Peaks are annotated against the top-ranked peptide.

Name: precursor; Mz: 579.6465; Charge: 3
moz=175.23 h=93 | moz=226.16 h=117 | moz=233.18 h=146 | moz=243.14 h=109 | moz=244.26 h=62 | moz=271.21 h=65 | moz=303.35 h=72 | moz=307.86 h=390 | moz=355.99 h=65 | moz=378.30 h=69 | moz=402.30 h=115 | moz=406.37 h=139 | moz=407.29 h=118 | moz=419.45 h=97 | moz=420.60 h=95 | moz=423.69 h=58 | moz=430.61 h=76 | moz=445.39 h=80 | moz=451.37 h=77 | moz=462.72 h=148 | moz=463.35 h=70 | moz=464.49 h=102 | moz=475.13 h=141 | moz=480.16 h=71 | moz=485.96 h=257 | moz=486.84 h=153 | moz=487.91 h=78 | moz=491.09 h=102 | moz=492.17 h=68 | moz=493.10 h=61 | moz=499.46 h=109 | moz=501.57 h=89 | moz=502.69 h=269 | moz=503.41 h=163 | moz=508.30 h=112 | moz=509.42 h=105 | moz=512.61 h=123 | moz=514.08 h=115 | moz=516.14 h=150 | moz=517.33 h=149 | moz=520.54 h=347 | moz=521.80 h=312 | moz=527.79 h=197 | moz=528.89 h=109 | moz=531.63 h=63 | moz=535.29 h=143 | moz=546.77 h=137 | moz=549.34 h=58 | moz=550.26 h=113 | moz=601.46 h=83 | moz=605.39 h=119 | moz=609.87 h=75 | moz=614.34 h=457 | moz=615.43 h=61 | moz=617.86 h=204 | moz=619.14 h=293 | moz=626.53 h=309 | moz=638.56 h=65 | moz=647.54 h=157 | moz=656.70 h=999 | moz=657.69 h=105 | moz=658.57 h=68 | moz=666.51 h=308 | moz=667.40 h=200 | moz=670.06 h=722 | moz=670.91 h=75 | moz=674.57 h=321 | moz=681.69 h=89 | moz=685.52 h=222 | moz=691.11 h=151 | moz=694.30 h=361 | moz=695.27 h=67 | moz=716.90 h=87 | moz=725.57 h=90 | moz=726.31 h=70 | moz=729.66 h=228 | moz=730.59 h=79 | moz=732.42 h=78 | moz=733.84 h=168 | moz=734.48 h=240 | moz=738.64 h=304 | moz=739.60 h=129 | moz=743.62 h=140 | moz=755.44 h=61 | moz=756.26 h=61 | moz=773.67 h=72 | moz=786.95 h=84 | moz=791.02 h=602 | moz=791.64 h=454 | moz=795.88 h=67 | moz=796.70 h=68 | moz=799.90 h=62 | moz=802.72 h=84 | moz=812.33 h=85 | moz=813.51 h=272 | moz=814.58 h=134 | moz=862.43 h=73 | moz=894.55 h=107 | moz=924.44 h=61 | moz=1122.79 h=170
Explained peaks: 674.57 is y6, 406.37 is y7²⁺ +H, 924.44 is y8 +L, 462.72 is y8²⁺, 520.54 is y9²⁺ +D, 626.53 is y11²⁺ +VL, 670.06 is y12²⁺ +S, 733.84 is y13²⁺ +Q, 791.02 is y14²⁺ +N, 271.21 is b3 +GVN, 813.51 is b8, 243.14 is a3 or y2-H2O, 814.58 is b8 13C
Interpretation: GVNQSVLDLHQLATNK, confident, 99%
PTMs: none
Precursor error: -2.3 ppm
Share of listed intensity explained: 22%
Protein's organism: Sus scrofa
Residues the ladder does not order: G1-V2, V6-L7, Q11-K16

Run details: The sample was obtained from Sus scrofa domesticus. The sample: strain: Pietrain; material: epididymal spermatozoa; health: mature fertile; fraction: gel band 15; extract: SDS extraction, SDS-PAGE in-gel tryptic digest. The proteins were cleaved with trypsin. The mass spectrometer used was LTQ Orbitrap Velos, with CID as the fragmentation method. Expect fragment mass errors of up to 0.5 m/z.